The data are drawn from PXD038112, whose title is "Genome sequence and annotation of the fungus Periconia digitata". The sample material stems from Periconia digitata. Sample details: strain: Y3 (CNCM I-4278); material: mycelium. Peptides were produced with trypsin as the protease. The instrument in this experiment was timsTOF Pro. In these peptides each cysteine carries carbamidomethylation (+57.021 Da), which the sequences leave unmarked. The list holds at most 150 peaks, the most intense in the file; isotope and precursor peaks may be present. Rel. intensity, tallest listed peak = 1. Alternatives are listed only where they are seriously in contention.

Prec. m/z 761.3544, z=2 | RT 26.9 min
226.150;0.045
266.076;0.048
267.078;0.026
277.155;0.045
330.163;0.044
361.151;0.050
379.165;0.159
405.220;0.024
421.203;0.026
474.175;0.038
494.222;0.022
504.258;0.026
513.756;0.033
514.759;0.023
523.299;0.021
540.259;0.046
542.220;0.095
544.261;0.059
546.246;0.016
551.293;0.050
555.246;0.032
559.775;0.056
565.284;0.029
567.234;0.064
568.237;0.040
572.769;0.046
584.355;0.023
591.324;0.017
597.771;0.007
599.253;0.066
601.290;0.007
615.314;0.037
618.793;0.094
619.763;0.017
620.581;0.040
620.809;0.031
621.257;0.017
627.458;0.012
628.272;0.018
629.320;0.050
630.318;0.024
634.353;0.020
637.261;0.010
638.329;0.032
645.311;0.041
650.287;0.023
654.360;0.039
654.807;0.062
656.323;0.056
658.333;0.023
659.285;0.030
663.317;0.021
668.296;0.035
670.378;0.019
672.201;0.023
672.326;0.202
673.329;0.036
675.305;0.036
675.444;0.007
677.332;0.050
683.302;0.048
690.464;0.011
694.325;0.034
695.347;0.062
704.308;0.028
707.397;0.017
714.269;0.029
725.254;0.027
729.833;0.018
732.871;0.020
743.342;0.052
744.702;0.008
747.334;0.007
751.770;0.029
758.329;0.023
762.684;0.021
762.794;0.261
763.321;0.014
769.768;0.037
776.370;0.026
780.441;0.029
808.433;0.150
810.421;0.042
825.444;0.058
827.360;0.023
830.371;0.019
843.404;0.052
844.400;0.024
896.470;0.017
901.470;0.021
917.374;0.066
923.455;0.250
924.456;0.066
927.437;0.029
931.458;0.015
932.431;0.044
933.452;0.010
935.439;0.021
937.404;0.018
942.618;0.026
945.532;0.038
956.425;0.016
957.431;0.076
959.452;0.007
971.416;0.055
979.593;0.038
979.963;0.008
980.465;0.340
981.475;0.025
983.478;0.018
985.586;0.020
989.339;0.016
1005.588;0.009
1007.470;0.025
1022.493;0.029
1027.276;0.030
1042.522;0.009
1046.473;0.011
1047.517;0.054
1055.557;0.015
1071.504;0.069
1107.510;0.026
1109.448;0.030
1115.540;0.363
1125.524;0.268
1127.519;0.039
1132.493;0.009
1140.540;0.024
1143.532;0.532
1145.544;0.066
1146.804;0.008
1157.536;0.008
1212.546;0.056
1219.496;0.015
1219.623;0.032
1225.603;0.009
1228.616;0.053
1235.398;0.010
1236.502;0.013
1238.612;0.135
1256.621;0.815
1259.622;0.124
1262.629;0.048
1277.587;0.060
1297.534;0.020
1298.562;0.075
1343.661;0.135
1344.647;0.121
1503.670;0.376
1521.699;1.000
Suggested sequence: SVVQHSGLDGYLSC, probability 0.99
Elemental formula: C64H100N18O23S
Monoisotopic mass: 1520.6929 Da
Precursor error: +0.9 ppm
Matched intensity: 54%
Bonds covered: 10 of 13
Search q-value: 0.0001
Protein's organism: Periconia digitata
Observed mass: 1520.694 Da
Specificity: one end was not made by the enzyme
Labelled peaks: 266.076 = y2, 277.155 = YL internal, 361.151 = y3-H2O, 379.165 = y3, 523.299 = a5, 542.220 = y4, 551.293 = b5, 599.253 = y5, 638.329 = b6, 659.285 = y12-H2O²⁺, 663.317 = b13-H2O²⁺, 668.296 = y12²⁺, 672.326 = b13²⁺, 677.332 = b7-H2O, 695.347 = b7, 714.269 = y6, 808.433 = b8, 827.360 = y7, 923.455 = b9, 924.456 = b9 iso1, 971.416 = y9, 980.465 = b10, 981.475 = b10 iso1, 1115.540 = a11, 1125.524 = b11-H2O, 1143.532 = b11, 1219.496 = y11-NH3, 1238.612 = b12-H2O, 1256.621 = b12, 1343.661 = b13, 1521.699 = parent